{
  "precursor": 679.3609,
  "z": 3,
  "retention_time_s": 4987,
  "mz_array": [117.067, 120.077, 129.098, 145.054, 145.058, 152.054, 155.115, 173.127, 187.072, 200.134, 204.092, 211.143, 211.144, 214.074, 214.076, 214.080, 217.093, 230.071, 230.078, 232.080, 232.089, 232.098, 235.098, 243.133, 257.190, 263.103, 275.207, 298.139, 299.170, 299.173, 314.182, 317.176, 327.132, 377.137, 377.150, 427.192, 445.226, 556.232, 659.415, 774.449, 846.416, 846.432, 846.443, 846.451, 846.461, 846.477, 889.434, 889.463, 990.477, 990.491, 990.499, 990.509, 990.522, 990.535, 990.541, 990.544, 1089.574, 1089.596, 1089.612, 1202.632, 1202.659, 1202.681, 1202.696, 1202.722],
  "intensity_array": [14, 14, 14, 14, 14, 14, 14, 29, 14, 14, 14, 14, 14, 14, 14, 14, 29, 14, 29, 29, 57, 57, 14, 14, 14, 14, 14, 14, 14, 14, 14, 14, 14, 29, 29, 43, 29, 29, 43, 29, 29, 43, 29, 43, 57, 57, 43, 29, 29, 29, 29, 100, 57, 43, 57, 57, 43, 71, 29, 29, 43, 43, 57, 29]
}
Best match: SGSIFDNILVTDDLEAAKK
Est. probability: 0.99
Alternatives: n/a
Modifications: none; Calculated monoisotopic mass: 2035.0474 Da; Share of listed intensity explained: 20%; Bond coverage: 8 of 18; Protein: Calreticulin (Q9STD3); Organism: Chlamydomonas reinhardtii; Measured neutral mass: 2035.061 Da
Peak labels:
- 990.509: y9
- 232.089: b3
- 659.415: y6
- 1089.574: y10
- 1202.659: y11
- 846.443: y15++
- 889.463: y8
- 117.067: a2
- 214.080: b3-H2O
- 275.207: y2

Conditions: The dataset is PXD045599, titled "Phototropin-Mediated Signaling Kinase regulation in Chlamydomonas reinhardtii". Sampled organism(s): Chlamydomonas reinhardtii. Protease used: trypsin. The peptides were measured on TripleTOF 5600.